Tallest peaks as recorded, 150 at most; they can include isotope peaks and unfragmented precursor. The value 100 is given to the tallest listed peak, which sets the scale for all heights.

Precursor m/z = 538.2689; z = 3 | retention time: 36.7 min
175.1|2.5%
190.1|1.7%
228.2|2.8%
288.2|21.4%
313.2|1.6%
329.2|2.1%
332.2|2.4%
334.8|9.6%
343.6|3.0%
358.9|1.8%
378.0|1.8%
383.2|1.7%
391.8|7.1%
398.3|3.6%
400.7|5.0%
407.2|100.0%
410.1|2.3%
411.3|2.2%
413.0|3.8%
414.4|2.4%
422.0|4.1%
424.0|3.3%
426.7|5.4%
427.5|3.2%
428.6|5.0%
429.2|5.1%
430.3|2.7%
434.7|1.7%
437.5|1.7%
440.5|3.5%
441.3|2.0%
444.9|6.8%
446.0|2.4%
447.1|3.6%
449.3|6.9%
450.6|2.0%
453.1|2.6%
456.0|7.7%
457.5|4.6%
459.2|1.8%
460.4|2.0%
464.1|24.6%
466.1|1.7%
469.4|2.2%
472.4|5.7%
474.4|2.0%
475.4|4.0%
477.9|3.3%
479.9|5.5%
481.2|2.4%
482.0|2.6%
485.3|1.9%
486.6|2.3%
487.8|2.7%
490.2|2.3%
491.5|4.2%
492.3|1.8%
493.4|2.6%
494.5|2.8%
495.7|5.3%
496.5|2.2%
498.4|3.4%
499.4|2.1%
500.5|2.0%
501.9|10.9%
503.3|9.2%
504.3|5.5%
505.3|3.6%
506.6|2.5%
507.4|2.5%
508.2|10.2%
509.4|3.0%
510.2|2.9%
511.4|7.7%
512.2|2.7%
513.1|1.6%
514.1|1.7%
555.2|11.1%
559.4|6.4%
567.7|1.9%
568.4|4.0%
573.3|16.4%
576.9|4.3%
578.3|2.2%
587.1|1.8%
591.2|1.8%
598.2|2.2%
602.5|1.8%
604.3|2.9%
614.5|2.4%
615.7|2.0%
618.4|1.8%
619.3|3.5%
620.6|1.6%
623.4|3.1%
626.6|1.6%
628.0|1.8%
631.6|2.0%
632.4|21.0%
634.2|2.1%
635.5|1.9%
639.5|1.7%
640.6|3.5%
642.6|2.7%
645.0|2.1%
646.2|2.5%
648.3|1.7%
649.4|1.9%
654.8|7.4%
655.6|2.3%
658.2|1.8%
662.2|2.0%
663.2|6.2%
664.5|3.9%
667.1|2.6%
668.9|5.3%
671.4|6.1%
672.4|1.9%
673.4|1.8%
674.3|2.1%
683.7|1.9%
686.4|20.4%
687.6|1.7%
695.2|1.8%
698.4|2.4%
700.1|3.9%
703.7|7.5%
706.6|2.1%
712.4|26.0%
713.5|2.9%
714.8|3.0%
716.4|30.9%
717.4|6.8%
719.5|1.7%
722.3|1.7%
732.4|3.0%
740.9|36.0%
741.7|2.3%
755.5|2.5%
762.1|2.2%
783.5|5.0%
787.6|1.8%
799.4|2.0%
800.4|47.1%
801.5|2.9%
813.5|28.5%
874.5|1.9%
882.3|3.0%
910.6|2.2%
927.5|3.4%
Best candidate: RDEATLNPPDTDIR
Confidence in the match: 99%
Theoretical neutral mass: 1611.7853 Da
Mass error: -0.2 ppm
Residues whose order the peaks leave open: R1-T5, D10-D12
Annotated peaks:
175.1	y1+
288.2	y2+
619.3	y5+
716.4	y6+
813.5	y7+
407.2	y7++
927.5	y8+
464.1	y8++
573.3	b5+
686.4	b6+
800.4	b7+
334.8	b6-H2O++
555.2	b10++ or b5-H2O+
717.4	y6+ M+1
801.5	b7+ M+1

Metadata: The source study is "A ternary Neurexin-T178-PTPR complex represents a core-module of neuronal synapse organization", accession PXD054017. The study's record names Mus musculus and Rattus norvegicus. Recorded for this sample: material: brain membrane fraction; treatment: affinity purification with anti-GBRA1; method: Orbitrap Elite, CID top10. Enzyme: trypsin. Fragment m/z values are accurate only to about 0.5.